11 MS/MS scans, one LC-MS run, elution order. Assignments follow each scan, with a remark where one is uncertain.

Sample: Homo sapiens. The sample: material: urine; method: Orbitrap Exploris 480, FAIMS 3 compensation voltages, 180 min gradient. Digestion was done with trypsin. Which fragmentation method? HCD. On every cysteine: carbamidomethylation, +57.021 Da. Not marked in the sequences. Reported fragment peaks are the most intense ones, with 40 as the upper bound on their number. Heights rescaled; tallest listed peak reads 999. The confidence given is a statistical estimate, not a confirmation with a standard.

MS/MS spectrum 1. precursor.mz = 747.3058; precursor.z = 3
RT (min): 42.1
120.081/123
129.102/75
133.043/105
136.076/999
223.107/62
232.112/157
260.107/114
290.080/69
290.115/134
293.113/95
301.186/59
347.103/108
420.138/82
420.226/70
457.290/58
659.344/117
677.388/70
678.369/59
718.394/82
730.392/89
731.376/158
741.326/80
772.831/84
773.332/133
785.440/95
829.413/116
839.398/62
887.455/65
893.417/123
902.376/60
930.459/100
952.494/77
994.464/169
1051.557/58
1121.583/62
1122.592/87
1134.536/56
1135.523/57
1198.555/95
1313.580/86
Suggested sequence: GSYECVCADGFTSM[Oxidation]SDRPGK
Confidence in the match: 90%
Chemical formula: C90H138N26O35S3
Matched intensity: 69%
Bonds covered: 9 of 19
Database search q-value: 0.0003
Taxon: Homo sapiens
Observed mass: 2238.896 Da
Order not shown by the fragments: G1-E4, C5-V6, C7-A8, G10-F11, S13-M14, S15-D16, P18-K20
Ion assignments:
immonium F: 120.081
y1-H2O: 129.102
immonium C(cam): 133.043
immonium Y: 136.076
int. CV-CO: 232.112
int. CV: 260.107
int. EC: 290.080
b3-H2O: 290.115
int. YE: 293.113
y3: 301.186
int. CAD: 347.103
int. CVC: 420.138
y4: 457.290
y6: 659.344
y14++: 772.831
y14++ M+1: 773.332
y8-CH4SO: 829.413
y8: 893.417
y16++: 902.376
y9: 994.464
y11: 1198.555
y12: 1313.580

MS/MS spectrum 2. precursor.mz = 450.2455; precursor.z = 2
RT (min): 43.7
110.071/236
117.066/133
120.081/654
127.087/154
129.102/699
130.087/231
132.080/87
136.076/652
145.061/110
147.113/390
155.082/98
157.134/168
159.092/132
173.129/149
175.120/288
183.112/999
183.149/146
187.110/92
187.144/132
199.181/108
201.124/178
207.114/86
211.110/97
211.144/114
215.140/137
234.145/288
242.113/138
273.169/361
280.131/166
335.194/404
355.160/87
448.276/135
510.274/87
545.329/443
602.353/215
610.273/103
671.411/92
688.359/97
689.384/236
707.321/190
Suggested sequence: [Gln->pyro-Glu]-QVSGPLTSK
Confidence in the match: 99%
Chemical formula: C39H66N10O14
Matched intensity: 64%
Bonds covered: 7 of 8
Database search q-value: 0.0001
Taxon: Homo sapiens
Observed mass: 898.476 Da
Order not shown by the fragments: Q1-V2
Ion assignments:
int. SG-CO: 117.066
int. GP-CO: 127.087
y1-H2O: 129.102
y1-NH3: 130.087
int. SG: 145.061
y1: 147.113
int. GP: 155.082
a2: 183.112
int. PL-CO: 183.149
int. VS: 187.110
int. LT-CO: 187.144
b2: 211.110
int. PL: 211.144
int. LT: 215.140
y2: 234.145
int. SGP: 242.113
y5++: 273.169
b3-H2O: 280.131
y3: 335.194
b4: 355.160
y4: 448.276
y5: 545.329
y6: 602.353
y7: 689.384

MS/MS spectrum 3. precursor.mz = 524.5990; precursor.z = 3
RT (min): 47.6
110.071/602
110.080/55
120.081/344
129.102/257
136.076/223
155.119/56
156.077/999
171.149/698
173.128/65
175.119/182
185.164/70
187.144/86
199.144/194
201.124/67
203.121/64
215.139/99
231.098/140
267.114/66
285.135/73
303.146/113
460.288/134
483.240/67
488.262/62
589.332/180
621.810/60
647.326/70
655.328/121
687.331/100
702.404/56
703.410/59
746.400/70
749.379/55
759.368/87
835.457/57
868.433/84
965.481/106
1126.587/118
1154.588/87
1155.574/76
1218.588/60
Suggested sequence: VVMM[Oxidation]IRPNPNTFH
Confidence in the match: 85%
Could also be: VVM[Oxidation]MIRPNPNTFH (5%)
Localization is not certain.
Chemical formula: C69H110N20O18S2
Matched intensity: 56%
Bonds covered: 5 of 12
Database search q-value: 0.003
Taxon: Homo sapiens
Observed mass: 1570.775 Da
Order not shown by the fragments: M4-R6, P7-T11
Ion assignments (best match):
immonium H: 110.071
immonium F: 120.081
y1: 156.077
a2: 171.149
b2: 199.144
y2-H2O: 285.135
y2: 303.146
y8-NH3++: 483.240
y10++: 621.810
y11-CH4SO++: 655.328
y11++: 687.331
b6: 746.400

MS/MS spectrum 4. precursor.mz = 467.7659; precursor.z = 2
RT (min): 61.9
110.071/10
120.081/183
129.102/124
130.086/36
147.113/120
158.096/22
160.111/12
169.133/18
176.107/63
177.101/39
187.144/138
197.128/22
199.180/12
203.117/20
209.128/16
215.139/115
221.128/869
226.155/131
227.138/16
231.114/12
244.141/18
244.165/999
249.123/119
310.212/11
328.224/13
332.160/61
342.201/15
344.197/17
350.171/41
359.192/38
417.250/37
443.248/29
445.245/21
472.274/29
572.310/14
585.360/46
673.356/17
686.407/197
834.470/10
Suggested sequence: TFTLLDPK
Confidence in the match: 99%
Chemical formula: C44H71N9O13
Matched intensity: 92%
Bonds covered: 6 of 7
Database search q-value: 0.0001
Taxon: Homo sapiens
Observed mass: 933.517 Da
Order not shown by the fragments: T1-F2
Ion assignments:
immonium F: 120.081
y1-H2O: 129.102
y1-NH3: 130.086
y1: 147.113
int. TL-CO: 187.144
int. TL-H2O: 197.128
int. TL: 215.139
a2: 221.128
y2-H2O: 226.155
y2-NH3: 227.138
b2-H2O: 231.114
y2: 244.165
b2: 249.123
int. TLL-H2O: 310.212
int. TLL: 328.224
b3-H2O: 332.160
int. LLD: 342.201
b3: 350.171
y3: 359.192
int. TLLD: 443.248
b4-H2O: 445.245
y4: 472.274
y5: 585.360
b6-H2O: 673.356
y6: 686.407

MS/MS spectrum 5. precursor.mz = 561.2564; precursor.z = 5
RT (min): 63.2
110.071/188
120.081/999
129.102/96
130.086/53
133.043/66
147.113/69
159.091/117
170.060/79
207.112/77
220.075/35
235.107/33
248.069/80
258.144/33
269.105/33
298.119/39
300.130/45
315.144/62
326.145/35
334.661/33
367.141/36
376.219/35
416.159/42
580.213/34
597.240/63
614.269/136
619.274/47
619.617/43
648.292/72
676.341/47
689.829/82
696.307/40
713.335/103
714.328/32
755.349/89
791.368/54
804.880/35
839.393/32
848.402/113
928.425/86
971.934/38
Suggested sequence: WQEGNVFSCSVMHEALHNHYTQK
Confidence in the match: 50%
Could also be: WQQGNVFSCSVMHEALHNHYTQK with an M+1 precursor (10%)
The evidence is split between these peptides.
Observed mass: 2801.246 Da
Ion assignments (best match):
immonium H: 110.071
immonium F: 120.081
y1-H2O: 129.102
y1-NH3: 130.086
immonium C(cam): 133.043
y1: 147.113
immonium W: 159.091
int. FS-CO: 207.112
int. SC-CO: 220.075
int. FS: 235.107
int. SC: 248.069
y2-NH3: 258.144
int. MH: 269.105
b2-NH3: 298.119
b2: 315.144
y3: 376.219
b5-H2O: 597.240
y5: 676.341
b6-H2O: 696.307
y14-NH3++: 839.393

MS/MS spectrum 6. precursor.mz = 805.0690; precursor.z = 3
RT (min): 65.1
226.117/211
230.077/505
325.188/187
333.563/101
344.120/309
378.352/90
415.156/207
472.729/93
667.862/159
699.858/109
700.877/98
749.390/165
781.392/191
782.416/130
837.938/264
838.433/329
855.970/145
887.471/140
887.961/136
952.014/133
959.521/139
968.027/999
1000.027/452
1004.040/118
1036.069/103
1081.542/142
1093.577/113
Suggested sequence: NDNAPQVLYPRPGGSSVEM[Oxidation]LPR
Confidence in the match: 90%
Chemical formula: C103H165N31O34S
Matched intensity: 70%
Bonds covered: 7 of 21
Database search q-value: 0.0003
Taxon: Homo sapiens
Observed mass: 2412.185 Da
Order not shown by the fragments: N1-D2, P5-Q6, P10-R22
Ion assignments:
b2: 230.077
int. PQV: 325.188
b3: 344.120
b4: 415.156
y13-CH4SO++: 667.862
y13++: 699.858
y14-CH4SO++: 749.390
y14++: 781.392
y15++: 837.938
y15++ M+1: 838.433
y16++: 887.471
y18-CH4SO++: 968.027
y18++: 1000.027

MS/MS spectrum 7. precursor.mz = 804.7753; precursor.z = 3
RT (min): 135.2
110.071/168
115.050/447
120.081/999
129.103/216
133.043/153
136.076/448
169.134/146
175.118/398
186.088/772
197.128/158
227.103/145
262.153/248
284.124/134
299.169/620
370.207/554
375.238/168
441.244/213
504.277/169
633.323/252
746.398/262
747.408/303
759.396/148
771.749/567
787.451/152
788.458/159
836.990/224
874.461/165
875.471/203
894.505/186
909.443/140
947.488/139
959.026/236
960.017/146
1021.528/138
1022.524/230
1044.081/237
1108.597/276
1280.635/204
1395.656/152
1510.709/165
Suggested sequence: VPEGLEDVSKYPDLIAELLRR
Confidence in the match: 90%
Chemical formula: C108H178N28O34
Matched intensity: 29%
Bonds covered: 8 of 20
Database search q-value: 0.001
Taxon: Homo sapiens
Observed mass: 2411.304 Da
Order not shown by the fragments: G4-L5, S9-R20
Ion assignments:
immonium Y: 136.076
a2: 169.134
y1: 175.118
b2: 197.128
int. PEG: 284.124
y20+++: 771.749
y13++: 787.451
y14++: 836.990
y15++: 894.505
y16++: 959.026
y18++: 1044.081
y19++: 1108.597

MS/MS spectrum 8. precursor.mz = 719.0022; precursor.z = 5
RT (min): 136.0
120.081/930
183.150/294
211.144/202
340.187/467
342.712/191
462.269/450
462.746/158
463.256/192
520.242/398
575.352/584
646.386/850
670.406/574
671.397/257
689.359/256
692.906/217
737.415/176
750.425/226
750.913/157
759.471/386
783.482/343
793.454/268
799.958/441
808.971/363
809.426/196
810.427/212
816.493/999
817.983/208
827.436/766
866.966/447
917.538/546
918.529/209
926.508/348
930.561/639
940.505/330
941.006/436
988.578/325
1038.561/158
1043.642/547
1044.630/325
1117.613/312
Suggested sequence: LNSQRLVFNRPFLM[Oxidation]FIVDNNILFLGKVNRP
Confidence in the match: 90%
Chemical formula: C166H264N46O41S
Matched intensity: 38%
Bonds covered: 10 of 29
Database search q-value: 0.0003
Taxon: Homo sapiens
Observed mass: 3589.975 Da
Order not shown by the fragments: L1-L13, N19-I21, G25-P30
Ion assignments:
immonium F: 120.081
y12+++: 462.269
y6: 670.406
y12++: 692.906
y13++: 750.425
y7: 783.482
b13++: 793.454
y14++: 799.958
b14++: 866.966
y8: 930.561
b15++: 940.505
b15++ M+1: 941.006
y9: 1043.642

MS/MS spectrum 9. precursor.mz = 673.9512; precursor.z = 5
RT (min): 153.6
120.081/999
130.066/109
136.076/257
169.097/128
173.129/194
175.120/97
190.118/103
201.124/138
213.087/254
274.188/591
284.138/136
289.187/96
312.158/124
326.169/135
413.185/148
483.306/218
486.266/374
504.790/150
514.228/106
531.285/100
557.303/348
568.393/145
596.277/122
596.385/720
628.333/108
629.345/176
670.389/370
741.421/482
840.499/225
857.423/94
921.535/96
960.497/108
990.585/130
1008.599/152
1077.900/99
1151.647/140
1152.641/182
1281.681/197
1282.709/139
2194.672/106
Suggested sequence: RVINLPLDSMAAPWETGDTFPDVVAIAPDVR
Confidence in the match: 90%
Chemical formula: C151H237N39O46S
Matched intensity: 76%
Bonds covered: 13 of 30
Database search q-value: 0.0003
Taxon: Homo sapiens
Observed mass: 3364.720 Da
Order not shown by the fragments: R1-N4, P6-D8, M10-A12, P13-F20, P21-V23, P28-D29
Ion assignments:
b2-NH3++: 120.081
int. AP: 169.097
y1: 175.120
int. PD: 213.087
y2: 274.188
int. PW: 284.138
int. PDV: 312.158
int. PLD: 326.169
b4: 483.306
y4: 486.266
b9++: 504.790
int. PWET: 514.228
y5: 557.303
a5: 568.393
b5: 596.385
y6: 670.389
y7: 741.421
y8: 840.499
b8: 921.535
b9-H2O: 990.585
b9: 1008.599
y11: 1151.647
y11 M+1: 1152.641
b12: 1281.681

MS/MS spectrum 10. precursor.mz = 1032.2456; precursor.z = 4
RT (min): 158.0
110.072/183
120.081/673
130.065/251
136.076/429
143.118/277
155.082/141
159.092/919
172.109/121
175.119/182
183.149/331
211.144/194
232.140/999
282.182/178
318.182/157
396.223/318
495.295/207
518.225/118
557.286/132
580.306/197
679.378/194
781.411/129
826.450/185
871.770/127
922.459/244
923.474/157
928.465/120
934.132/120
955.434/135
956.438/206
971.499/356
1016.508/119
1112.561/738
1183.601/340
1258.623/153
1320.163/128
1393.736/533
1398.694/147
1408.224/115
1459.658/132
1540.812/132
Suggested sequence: GIFFDKNVSM[Oxidation]SSECSTTPSPGIQVFPIAPSFADTFLSK
Confidence in the match: 60%
Observed mass: 4124.953 Da
Ion assignments:
immonium F: 120.081
a2: 143.118
int. PIA: 282.182
b3: 318.182
int. PGIQ: 396.223
int. PGIQV: 495.295
int. PSFAD: 518.225
int. PSPGIQ: 580.306
y7: 781.411
y10: 1112.561
y11: 1183.601
y13: 1393.736
y14: 1540.812

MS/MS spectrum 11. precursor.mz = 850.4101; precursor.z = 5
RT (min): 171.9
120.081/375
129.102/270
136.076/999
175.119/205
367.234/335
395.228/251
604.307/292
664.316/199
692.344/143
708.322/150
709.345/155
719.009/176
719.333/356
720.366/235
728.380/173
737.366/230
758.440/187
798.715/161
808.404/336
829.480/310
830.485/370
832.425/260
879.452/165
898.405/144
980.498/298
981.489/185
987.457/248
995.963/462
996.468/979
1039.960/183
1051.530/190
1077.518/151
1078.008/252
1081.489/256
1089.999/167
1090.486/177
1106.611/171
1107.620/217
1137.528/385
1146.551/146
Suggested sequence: MALFQTPSYTQPYQGSSVTLSTEAFLYVGTM[Oxidation]LDGGDLSR
Confidence in the match: 60%
Observed mass: 4247.014 Da
Ion assignments:
immonium F: 120.081
immonium Y: 136.076
y1: 175.119
y6: 604.307
b6: 692.344
y7: 719.333
y8: 832.425
y11: 1137.528
Looks chimeric with: LCYVALDFEQEMATAASSSSLEK (3+, m/z 850.73): y7 737.366, y8 808.404, y10 980.498, y11 1051.530